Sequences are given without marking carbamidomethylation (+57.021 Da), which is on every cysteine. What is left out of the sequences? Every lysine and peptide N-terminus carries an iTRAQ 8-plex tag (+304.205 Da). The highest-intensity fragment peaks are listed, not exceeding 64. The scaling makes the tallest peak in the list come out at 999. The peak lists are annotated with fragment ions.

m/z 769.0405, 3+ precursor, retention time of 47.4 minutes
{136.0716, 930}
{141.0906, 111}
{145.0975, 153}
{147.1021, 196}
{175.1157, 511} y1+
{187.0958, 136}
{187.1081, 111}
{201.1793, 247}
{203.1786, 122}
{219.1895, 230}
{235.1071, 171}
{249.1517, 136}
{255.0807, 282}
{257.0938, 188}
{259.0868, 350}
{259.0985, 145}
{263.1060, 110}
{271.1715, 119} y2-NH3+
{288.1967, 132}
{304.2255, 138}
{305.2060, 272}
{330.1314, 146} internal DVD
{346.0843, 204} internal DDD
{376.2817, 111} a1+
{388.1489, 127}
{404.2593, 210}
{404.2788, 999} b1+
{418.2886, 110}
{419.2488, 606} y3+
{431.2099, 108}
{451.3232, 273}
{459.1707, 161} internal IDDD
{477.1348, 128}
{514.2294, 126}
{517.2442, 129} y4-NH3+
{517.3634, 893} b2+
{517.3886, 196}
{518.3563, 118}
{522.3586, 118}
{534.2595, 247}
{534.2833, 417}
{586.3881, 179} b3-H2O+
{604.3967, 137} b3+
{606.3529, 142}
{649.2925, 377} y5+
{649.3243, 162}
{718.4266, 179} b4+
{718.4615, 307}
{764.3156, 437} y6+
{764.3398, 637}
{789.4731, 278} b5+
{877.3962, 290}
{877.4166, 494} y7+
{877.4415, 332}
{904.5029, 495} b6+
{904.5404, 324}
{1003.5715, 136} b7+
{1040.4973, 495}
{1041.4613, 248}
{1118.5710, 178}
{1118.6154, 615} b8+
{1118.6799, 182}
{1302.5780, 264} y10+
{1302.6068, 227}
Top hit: VISNADVDFYIDDDMIR (0.99)
Mods: only the fixed ones; Precursor mass error: -11.0 ppm; Cleavages seen: 13 of 16; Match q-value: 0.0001; From protein: Eukaryotic translation initiation factor 3 subunit L (Ahy_A10g048141, A0A444X6U8); Position in protein: 474-490; Taxon: Arachis hypogaea; Precursor neutral mass: 2304.100 Da

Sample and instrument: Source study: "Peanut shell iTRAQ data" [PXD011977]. Taxonomy: Arachis hypogaea. Conditions of this sample: run type: fraction series; material: shell; extract: high-pH reversed-phase peptide fraction; itraq channels: mixed treatment conditions. Peptides were produced with trypsin as the protease. Tandem mass spectra were obtained on TripleTOF 5600.